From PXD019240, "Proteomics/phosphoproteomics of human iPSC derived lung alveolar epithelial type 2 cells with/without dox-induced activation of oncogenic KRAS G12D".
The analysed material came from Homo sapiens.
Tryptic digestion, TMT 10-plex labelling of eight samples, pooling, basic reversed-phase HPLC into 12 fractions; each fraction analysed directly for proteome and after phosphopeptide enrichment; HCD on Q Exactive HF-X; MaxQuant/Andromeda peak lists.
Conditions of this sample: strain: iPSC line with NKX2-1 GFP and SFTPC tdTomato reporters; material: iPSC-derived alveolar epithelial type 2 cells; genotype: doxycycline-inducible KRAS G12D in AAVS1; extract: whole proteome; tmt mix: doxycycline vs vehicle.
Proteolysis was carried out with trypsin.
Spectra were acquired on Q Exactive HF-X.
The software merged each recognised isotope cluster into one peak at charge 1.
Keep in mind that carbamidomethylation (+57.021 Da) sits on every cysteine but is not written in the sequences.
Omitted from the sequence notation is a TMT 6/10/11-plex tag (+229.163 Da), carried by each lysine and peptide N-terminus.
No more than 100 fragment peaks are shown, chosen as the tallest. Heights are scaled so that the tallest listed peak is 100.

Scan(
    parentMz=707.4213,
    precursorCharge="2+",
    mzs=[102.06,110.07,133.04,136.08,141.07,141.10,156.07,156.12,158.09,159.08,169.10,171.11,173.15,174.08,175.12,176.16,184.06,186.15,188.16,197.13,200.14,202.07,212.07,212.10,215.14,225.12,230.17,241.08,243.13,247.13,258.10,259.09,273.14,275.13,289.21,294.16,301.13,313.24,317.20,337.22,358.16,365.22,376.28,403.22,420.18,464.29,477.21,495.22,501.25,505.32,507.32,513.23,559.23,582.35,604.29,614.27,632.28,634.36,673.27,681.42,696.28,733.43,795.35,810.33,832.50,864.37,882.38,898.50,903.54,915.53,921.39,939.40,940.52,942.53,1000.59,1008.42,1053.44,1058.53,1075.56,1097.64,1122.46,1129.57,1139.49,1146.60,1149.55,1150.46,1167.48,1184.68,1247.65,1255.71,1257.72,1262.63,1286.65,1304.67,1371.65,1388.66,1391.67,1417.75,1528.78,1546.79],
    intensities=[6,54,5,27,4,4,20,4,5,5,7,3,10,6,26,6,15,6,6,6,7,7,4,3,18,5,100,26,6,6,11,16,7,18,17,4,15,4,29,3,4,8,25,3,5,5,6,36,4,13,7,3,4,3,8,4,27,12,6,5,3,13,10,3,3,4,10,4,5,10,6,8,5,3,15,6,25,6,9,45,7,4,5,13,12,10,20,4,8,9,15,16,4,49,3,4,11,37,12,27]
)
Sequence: SPPAVVEEK
Certainty: 99%
Modifications: only the fixed ones
Formula: C58[13C]8H110N12[15N]2O19
Bond coverage: 8 of 8
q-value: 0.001
Protein: Zinc finger protein 618 (ZNF618, Q5T7W0)
Location: 429-437
Organism: Homo sapiens
Measured neutral mass: 1412.828 Da
Order not shown by the fragments: none
Ions assigned:
102.06,imm. E
230.17,whole tag
289.21,a1
317.20,b1
376.28,y1
505.32,y2
582.35,b4
634.36,y3
681.42,b5
733.43,y4
832.50,y5
903.54,y6
1000.59,y7
1097.64,y8